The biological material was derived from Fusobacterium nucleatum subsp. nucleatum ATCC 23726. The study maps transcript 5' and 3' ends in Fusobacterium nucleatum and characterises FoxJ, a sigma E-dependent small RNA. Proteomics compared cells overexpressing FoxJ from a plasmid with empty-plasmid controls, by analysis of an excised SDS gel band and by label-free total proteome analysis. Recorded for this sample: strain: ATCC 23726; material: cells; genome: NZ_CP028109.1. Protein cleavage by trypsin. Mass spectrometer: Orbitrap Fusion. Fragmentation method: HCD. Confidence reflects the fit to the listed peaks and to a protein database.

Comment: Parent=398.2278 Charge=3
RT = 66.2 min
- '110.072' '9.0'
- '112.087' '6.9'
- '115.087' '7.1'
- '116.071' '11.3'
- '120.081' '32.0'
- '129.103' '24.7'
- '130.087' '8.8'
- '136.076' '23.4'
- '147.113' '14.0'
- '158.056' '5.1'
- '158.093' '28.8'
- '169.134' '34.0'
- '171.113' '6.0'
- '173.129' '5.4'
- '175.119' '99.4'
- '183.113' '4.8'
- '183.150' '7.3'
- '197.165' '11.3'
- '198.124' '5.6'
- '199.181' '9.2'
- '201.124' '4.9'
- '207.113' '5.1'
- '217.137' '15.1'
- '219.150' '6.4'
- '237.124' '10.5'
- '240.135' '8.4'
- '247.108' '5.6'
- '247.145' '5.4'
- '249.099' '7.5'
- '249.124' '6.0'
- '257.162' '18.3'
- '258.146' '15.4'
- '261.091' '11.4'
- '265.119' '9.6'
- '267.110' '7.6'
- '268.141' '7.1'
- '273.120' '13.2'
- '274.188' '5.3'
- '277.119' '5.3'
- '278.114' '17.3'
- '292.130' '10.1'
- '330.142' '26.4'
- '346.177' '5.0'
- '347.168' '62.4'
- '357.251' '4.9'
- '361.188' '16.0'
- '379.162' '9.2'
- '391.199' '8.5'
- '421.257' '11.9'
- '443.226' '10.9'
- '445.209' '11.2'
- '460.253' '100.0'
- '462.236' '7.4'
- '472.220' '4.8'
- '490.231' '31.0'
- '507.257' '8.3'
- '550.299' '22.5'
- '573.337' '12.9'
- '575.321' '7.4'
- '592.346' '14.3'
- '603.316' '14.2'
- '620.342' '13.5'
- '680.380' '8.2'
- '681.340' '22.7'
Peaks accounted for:
ion	m/z
y1	175.12
y3	347.17
y4	460.25
y5	573.34
b4	507.26
b5	620.34
y1-NH3	158.09
y2-NH3	273.12
y3-NH3	330.14
y4-NH3	443.23
b4-NH3	490.23
b5-NH3	603.32
a5	592.35
internal IG	171.11
internal TY-CO	237.12
internal TY-H2O	247.11
internal TY	265.12
internal YN	278.11
internal TYN	379.16
internal YNL	391.20
immonium R-NH3	112.09
immonium Y	136.08
Plausible peptides:
1. KTYNLLIGDR (prob. 99%)
Monoisotopic mass: 1191.6612 Da; Share of listed intensity explained: 54%; Bond coverage: 5 of 9; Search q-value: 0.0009; Source protein: Cell shape-determining protein MreB (ppx2, D5RB70); Position in protein: 199-208; Organism: Fusobacterium nucleatum